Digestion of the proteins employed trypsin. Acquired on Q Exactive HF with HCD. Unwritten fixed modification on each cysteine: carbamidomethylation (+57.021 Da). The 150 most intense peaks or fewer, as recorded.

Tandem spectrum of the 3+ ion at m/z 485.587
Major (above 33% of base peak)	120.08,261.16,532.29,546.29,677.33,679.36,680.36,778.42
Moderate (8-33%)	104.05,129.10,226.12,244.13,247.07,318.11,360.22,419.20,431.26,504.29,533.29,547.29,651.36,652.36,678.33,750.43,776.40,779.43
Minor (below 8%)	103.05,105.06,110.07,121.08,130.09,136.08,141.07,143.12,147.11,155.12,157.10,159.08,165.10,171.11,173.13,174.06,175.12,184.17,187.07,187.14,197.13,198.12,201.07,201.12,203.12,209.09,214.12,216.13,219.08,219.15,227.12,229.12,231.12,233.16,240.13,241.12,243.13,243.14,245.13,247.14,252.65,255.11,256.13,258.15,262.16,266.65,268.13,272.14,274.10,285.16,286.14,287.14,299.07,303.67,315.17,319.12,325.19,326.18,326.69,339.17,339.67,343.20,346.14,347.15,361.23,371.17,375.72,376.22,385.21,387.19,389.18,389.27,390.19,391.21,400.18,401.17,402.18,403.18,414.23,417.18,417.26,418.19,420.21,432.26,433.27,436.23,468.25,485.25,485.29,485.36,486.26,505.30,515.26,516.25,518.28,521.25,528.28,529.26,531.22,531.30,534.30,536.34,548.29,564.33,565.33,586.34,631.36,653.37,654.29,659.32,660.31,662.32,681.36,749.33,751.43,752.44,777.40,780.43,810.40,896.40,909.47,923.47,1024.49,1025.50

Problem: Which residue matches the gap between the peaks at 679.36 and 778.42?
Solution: The observed gap, 99.06, agrees with the residue mass of valine (V), 99.07.

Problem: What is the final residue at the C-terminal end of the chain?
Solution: K, that is, lysine.

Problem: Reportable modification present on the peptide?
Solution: No, none.

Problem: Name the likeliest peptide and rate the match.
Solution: DRFLFVMDAVNK (99%)

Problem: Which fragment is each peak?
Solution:
| m/z | ion |
|---|---|
| 147.11 | y1+ |
| 261.16 | y2+ |
| 360.22 | y3+ |
| 431.26 | y4+ |
| 216.13 | y4++ |
| 546.29 | y5+ |
| 677.33 | y6+ |
| 339.17 | y6++ |
| 776.40 | y7+ |
| 923.47 | y8+ |
| 272.14 | b2+ |
| 419.20 | b3+ |
| 532.29 | b4+ |
| 266.65 | b4++ |
| 679.36 | b5+ |
| 778.42 | b6+ |
| 909.47 | b7+ |
| 1024.49 | b8+ |
| 129.10 | y1-H2O+ |
| 130.09 | y1-NH3+ |
| 243.14 | y2-H2O+ |
| 244.13 | y2-NH3+ |
| 343.20 | y3-NH3+ |
| 414.23 | y4-NH3+ |
| 528.28 | y5-H2O+ |
| 529.26 | y5-NH3+ |
| 659.32 | y6-H2O+ |
| 660.31 | y6-NH3+ |
| 255.11 | b2-NH3+ |
| 402.18 | b3-NH3+ |
| 515.26 | b4-NH3+ |
| 662.32 | b5-NH3+ |
| 391.21 | a3+ |
| 504.29 | a4+ |
| 651.36 | a5+ |
| 750.43 | a6+ |
| 143.12 | int AV-CO |
| 159.08 | int DA-CO |
| 171.11 | int AV |
| 187.07 | int DA |
| 203.12 | int VM-CO |
| 214.12 | int VN |
| 219.08 | int MD-CO |
| 219.15 | int FV-CO |
| 231.12 | int VM |
| 247.07 | int MD |
| 247.14 | int FV |
| 285.16 | int AVN |
| 286.14 | int DAV |
| 318.11 | int MDA |
| 346.14 | int VMD |
| 400.18 | int DAVN |
| 417.18 | int VMDA |
| 417.26 | int RFL |
| 564.33 | int RFLF |
| 104.05 | Imm-M |
| 120.08 | Imm-F |
| 105.06 | Imm-M isotope |
| 121.08 | Imm-F isotope |
| 245.13 | y2-NH3+ isotope |
| 262.16 | y2+ isotope |
| 287.14 | int DAV isotope |
| 319.12 | int MDA isotope |
| 339.67 | y6++ isotope |
| 347.15 | int VMD isotope |
| 361.23 | y3+ isotope |
| 403.18 | b3-NH3+ isotope |
| 418.19 | int VMDA isotope |
| 420.21 | b3+ isotope |
| 432.26 | y4+ isotope |
| 433.27 | y4+ 2nd isotope |
| 505.30 | a4+ isotope |
| 533.29 | b4+ isotope |
| 534.30 | b4+ 2nd isotope |
| 547.29 | y5+ isotope |
| 548.29 | y5+ 2nd isotope |
| 565.33 | int RFLF isotope |
| 652.36 | a5+ isotope |
| 653.37 | a5+ 2nd isotope |
| 678.33 | y6+ isotope |
| 680.36 | b5+ isotope |
| 681.36 | b5+ 2nd isotope |
| 751.43 | a6+ isotope |
| 752.44 | a6+ 2nd isotope |
| 777.40 | y7+ isotope |
| 779.43 | b6+ isotope |
| 780.43 | b6+ 2nd isotope |
| 1025.50 | b8+ isotope |

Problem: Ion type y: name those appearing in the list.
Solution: y1, y2, y3, y4, y5, y6, y7 and y8.

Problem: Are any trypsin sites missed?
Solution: Yes, 1; the enzyme did not cut after R2.